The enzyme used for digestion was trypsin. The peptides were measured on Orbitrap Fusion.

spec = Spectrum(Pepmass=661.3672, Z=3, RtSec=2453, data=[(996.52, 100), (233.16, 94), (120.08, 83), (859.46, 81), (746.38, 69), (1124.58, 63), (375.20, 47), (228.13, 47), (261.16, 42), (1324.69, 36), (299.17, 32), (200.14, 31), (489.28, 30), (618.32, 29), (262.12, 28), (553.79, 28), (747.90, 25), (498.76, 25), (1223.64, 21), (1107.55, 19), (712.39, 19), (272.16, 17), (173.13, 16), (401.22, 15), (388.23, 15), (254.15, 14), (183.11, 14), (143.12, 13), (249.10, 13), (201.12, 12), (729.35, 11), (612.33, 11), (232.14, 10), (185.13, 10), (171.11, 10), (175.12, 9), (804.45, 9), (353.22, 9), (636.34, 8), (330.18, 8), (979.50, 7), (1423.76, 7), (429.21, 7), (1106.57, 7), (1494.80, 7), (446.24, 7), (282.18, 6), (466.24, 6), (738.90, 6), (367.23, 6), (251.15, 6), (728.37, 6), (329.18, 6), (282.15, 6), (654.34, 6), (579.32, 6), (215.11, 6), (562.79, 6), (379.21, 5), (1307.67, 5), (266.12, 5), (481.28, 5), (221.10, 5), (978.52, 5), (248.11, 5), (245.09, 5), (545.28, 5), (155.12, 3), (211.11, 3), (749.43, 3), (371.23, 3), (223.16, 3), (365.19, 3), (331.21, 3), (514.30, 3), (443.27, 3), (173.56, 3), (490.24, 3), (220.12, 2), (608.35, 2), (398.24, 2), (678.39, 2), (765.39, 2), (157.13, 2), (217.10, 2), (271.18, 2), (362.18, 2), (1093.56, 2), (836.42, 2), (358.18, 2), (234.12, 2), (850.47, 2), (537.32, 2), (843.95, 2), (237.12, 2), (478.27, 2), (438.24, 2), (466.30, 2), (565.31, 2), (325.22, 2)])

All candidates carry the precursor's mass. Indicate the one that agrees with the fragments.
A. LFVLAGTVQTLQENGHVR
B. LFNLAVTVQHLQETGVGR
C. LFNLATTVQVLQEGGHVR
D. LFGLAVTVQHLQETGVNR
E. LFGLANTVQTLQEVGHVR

The peptide is LFNLAVTVQHLQETGVGR (B). Matching the b and y ions to the spectrum gives 2 for A, 22 for B, 9 for C, 3 for D and 2 for E.

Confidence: near certain, 99%
Peak identities: {"imm F": 120.08, "internal AV-CO": 143.12, "internal LA-CO": 157.13, "internal AV": 171.11, "internal VT-CO": 173.13, "y1": 175.12, "internal VT-H2O": 183.11, "internal LA": 185.13, "internal NL-CO": 200.14, "internal VT": 201.12, "y2-NH3": 215.11, "internal HL-CO": 223.16, "internal NL": 228.13, "y2": 232.14, "a2": 233.16, "internal FN-CO": 234.12, "internal HL": 251.15, "internal AVT-H2O": 254.15, "b2": 261.16, "internal FN": 262.12, "internal QH": 266.12, "internal AVT": 272.16, "internal NLA": 299.17, "internal TVQ": 329.18, "y3": 331.21, "b3-NH3": 358.18, "internal VQH": 365.19, "internal AVTV": 371.23, "b3": 375.20, "internal QHL": 379.21, "y4": 388.23, "internal NLAV": 398.24, "internal FNLA": 446.24, "internal TVQH": 466.24, "internal VQHL": 478.27, "y5": 489.28, "y9 2+": 498.76, "y10-H2O 2+": 553.79, "y10 2+": 562.79, "y11 2+": 612.33, "y6": 618.32, "y12-NH3 2+": 654.34, "y13 2+": 712.39, "y7-H2O": 728.37, "y7-NH3": 729.35, "b13-NH3 2+": 738.90, "y7": 746.38, "y14 2+": 747.90, "y15 2+": 804.45, "y8": 859.46, "y9-H2O": 978.52, "y9-NH3": 979.50, "y9": 996.52, "y10-H2O": 1106.57, "y10-NH3": 1107.55, "y10": 1124.58, "y11": 1223.64, "y12-NH3": 1307.67, "y12": 1324.69, "y13": 1423.76, "y14": 1494.80}